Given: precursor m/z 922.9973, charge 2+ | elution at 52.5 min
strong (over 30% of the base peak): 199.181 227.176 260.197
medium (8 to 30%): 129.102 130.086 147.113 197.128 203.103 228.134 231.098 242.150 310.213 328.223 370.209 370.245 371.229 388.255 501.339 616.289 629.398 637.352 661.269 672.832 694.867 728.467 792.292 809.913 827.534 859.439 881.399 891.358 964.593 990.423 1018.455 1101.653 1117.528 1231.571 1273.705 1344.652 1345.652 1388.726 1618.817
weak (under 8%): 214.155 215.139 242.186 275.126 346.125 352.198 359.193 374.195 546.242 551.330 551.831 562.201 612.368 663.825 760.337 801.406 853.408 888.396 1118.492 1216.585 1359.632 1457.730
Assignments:
199.181  a2
227.176  b2
260.197  y2
147.113  y1
728.467  y6
964.593  y8
129.102  y1-H2O
371.229  y3-NH3
242.150  internal-QL
1018.455  b9
501.339  y4
827.534  y7
629.398  y5
388.255  y3
370.245  y3-H2O
328.223  b3
1618.817  y14
1388.726  y12
1101.653  y9
130.086  y1-NH3
310.213  b3-H2O
231.098  internal-TE
809.913  y14++
881.399  b8
1117.528  b10
672.832  b12++
1345.652  b12 isotope
637.352  y11++
1273.705  y11
228.134  internal-VQ
1344.652  b12
203.103  internal-TE-CO
197.128  internal-IT-H2O
694.867  y12++
370.209  internal-QLQ
1216.585  b11
551.831  y9++ isotope
551.330  y9++
242.186  y2-H2O
612.368  y5-NH3
215.139  internal-IT
346.125  internal-TEN(deam)
663.825  b12-H2O++
214.155  internal-QL-CO
1457.730  b13
801.406  y14-NH3++
275.126  internal-HH
374.195  internal-HHV
853.408  a8
Hits:
- IITEN(deam)GDHHVVQLQLK, probability 0.99
Molecular formula: C81H133N23O26 | Matched intensity: 86% | Source protein: Plexin-A4 (PLXNA4, Q9HCM2) | Residues: 623-638

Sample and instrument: Sample organism: Homo sapiens. Sample conditions: clinical group: histologically normal; time: fetal; material: brain; extract: basic reversed-phase peptide fractionation; method: basic reversed-phase fractionation, LTQ Orbitrap Elite; fraction: 12. The proteins had been digested by trypsin. The method of fragmentation was HCD.